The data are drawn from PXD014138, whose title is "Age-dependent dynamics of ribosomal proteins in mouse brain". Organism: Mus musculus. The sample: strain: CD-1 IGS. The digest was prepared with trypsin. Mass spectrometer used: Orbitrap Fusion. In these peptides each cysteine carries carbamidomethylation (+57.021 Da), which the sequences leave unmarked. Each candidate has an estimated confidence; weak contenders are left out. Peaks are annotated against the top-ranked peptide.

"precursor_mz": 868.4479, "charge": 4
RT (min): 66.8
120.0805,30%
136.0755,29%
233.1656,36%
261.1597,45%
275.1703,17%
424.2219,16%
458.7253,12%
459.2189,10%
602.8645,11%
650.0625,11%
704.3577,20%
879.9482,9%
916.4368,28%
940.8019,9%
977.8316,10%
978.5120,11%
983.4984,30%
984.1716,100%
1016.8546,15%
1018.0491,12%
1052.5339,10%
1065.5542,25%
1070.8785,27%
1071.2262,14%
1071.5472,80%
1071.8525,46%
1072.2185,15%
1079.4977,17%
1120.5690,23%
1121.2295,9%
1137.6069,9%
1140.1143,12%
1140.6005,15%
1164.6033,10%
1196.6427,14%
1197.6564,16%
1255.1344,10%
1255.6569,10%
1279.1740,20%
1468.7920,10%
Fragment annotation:
imm(F)	120.0805
imm(Y)	136.0755
a2	233.1656
b2	261.1597
y2	275.1703
b3	424.2219
y8(2+)	458.7253
y6	704.3577
y8	916.4368
y25(3+)	983.4984
y27(3+)	1070.8785
y9	1079.4977
b19(2+)	1140.1143
b9	1164.6033
b20(2+)	1196.6427
Candidate sequences:
1. LFYVPQRPYMTLGTLRDQVIYPDGKEDQK | 90%
Modified residues: none | Calculated monoisotopic mass: 3469.7704 Da | Precursor mass error: -2.3 ppm | Explained intensity: 40% | Backbone bonds with an ion: 9 of 28 | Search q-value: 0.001 | Neutral mass: 3469.762 Da